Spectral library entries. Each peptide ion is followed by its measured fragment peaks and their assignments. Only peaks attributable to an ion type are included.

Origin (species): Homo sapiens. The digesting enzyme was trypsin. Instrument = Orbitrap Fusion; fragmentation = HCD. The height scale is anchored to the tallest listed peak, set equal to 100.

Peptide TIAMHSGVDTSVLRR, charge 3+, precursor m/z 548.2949
{175.119, 16} (y1+)
{187.144, 82} (a2+)
{215.139, 21} (b2+)
{269.107, 5} (MH internal)
{286.176, 16} (b3+)
{366.230, 24} (y6++)
{476.919, 6} (y13+++)
{501.785, 11} (y9++)
{545.303, 51} (y10++)
{604.829, 6} (y11-H2O++)
{605.323, 13} (y11-NH3++)
{613.834, 47} (y11++)
{679.354, 35} (y12++)
{714.872, 100} (y13++)
{731.451, 18} (y6+)
{829.454, 6} (y7-NH3+)
{846.472, 5} (y7+)
{985.540, 4} (y9-NH3+)
{1002.567, 4} (y9+)
{1072.571, 9} (y10-NH3+)
Assignment confidence: very high

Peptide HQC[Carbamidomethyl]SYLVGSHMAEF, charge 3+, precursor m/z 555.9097
{120.081, 84} (F immonium)
{136.076, 65} (Y immonium)
{166.086, 67} (y1+)
{225.098, 7} (SH internal)
{249.099, 17} (b2-NH3+)
{264.109, 9} (GSH-H2O internal)
{266.124, 43} (b2+)
{269.106, 8} (HM internal)
{277.118, 17} (y2-H2O+)
{282.119, 49} (GSH internal)
{413.160, 32} (GSHM internal)
{426.156, 16} (b3+)
{495.175, 36} (b4-H2O+)
{513.184, 57} (b4+)
{576.258, 18} (b10-H2O++)
{585.260, 39} (b10++)
{634.264, 8} (y5+)
{648.258, 28} (a5+)
{658.237, 56} (b5-H2O+)
{676.251, 100} (b5+)
{761.338, 25} (a6+)
{778.305, 30} (y7+)
{789.333, 93} (b6+)
{877.384, 25} (y8+)
{888.399, 7} (b7+)
{1014.449, 18} (b9-H2O+)
{1015.439, 16} (b9-NH3+)
{1032.460, 31} (b9+)
Assignment confidence: very high